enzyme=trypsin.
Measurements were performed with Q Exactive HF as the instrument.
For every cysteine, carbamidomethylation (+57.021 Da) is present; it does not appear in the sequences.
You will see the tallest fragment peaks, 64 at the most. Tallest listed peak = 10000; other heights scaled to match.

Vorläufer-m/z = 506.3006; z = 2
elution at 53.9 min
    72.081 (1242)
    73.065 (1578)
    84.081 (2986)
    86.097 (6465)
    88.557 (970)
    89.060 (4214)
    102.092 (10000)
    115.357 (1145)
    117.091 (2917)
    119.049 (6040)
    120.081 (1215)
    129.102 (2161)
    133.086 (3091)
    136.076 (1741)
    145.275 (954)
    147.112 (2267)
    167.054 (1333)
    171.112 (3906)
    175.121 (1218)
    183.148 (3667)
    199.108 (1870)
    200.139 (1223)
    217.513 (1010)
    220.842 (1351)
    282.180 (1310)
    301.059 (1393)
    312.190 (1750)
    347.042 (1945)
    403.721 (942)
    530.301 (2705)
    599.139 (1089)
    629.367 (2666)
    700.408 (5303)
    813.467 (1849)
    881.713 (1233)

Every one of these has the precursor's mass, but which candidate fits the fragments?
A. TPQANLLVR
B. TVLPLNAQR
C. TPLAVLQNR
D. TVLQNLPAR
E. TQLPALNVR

(C)

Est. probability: 99%
Assignments: 86.097 -> Imm-L/I, 700.408 -> y6, 171.112 -> a2, 530.301 -> y4, 629.367 -> y5, 199.108 -> b2, 312.190 -> b3, 282.180 -> int(PLA), 72.081 -> Imm-V, 175.121 -> y1